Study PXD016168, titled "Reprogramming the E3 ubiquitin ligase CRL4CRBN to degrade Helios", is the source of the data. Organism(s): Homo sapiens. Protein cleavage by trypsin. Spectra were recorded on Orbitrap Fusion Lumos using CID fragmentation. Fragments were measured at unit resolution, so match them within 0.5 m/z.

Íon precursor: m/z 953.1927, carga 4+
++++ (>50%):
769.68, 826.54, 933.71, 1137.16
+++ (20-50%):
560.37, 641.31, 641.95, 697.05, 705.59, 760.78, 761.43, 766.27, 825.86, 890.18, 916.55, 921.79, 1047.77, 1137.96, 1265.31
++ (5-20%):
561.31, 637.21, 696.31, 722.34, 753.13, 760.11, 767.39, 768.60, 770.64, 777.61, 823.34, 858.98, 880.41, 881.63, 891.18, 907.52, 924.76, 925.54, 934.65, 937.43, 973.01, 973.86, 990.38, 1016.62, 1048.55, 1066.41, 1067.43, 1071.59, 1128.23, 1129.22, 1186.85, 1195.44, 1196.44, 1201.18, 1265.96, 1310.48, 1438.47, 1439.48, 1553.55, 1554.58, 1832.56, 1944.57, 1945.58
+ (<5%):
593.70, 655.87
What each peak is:
m/z 560.37: y3
m/z 561.31: y3 isotope
m/z 637.21: b3
m/z 641.31: y10^2 or y4-H2O
m/z 655.87: b10^2
m/z 705.59: y11^2
m/z 753.13: y18^3
m/z 766.27: b4
m/z 767.39: b4 isotope
m/z 769.68: y12^2
m/z 823.34: b5
m/z 825.86: y13^2
m/z 858.98: b13^2
m/z 880.41: b6
m/z 890.18: y14^2
m/z 916.55: b14^2
m/z 933.71: y15^2
m/z 937.43: b7
m/z 973.01: b15^2
m/z 990.38: y16^2
m/z 1016.62: b16^2
m/z 1047.77: y17^2
m/z 1066.41: b8
m/z 1067.43: b8 isotope
m/z 1071.59: b17-H2O^2
m/z 1129.22: y18^2
m/z 1137.16: b18^2
m/z 1186.85: y19^2
m/z 1195.44: b9
m/z 1196.44: b9 isotope
m/z 1201.18: b19^2
m/z 1265.31: b20^2
m/z 1310.48: b10
m/z 1438.47: b11
m/z 1439.48: b11 isotope
m/z 1553.55: b12
m/z 1554.58: b12 isotope
m/z 1944.57: b15
m/z 1945.58: b15 isotope
Possible peptides:
1. [+229.1629]-YDEEGGGEEDQDYDLSQLQQPEAMGHVPSK[+229.1629] [0.99]
Mods: a TMT 6/10/11-plex tag on the N-terminus and a TMT 6/10/11-plex tag on K30; Share of listed intensity explained: 68%; Backbone bonds with an ion: 19 of 29; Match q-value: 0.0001; Taxon: Homo sapiens